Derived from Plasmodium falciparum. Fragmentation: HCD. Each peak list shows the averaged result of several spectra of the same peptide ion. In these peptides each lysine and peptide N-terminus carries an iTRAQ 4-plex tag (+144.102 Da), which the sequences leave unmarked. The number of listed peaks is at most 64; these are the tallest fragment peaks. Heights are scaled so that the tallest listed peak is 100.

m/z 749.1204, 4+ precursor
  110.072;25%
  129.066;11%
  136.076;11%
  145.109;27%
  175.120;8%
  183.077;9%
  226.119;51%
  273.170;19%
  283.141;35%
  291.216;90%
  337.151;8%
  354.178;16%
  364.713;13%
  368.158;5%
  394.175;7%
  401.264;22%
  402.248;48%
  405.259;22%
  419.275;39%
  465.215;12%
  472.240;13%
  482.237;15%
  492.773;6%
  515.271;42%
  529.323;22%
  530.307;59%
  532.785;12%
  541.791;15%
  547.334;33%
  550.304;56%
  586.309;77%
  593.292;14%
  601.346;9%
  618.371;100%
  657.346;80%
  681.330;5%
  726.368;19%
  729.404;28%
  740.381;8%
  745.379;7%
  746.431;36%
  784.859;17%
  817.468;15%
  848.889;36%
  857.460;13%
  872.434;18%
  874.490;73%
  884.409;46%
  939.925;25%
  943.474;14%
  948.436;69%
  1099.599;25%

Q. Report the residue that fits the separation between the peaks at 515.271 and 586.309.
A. Here the gap is 71.038, a match for alanine (A) with its residue mass of 71.037.

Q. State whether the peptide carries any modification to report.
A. No, none.

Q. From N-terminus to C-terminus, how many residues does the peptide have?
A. Residue count: 25.

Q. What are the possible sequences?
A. QQNAASQANQMNHQAQPQGAQAQQK
P(correct): 99%
Competing matches: -

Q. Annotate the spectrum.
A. 110.072: imm. H, 129.066: int(GA), 145.109: intact tag, 226.119: int(QP), 273.170: b1, 283.141: int(PQG), 291.216: y1, 354.178: int(QPQ), 401.264: y2-H2O, 402.248: y2-NH3, 419.275: y2, 465.215: int(HQAQ), 482.237: int(PQGAQ), 515.271: b3, 529.323: y3-H2O, 530.307: y3-NH3, 541.791: y9-NH3^2, 547.334: y3, 550.304: y9^2, 586.309: b4, 601.346: y4-NH3, 618.371: y4, 657.346: b5, 726.368: b6-H2O, 729.404: y5-NH3, 746.431: y5, 817.468: y6, 857.460: y7-NH3, 872.434: b7, 874.490: y7, 943.474: b8, 1099.599: y9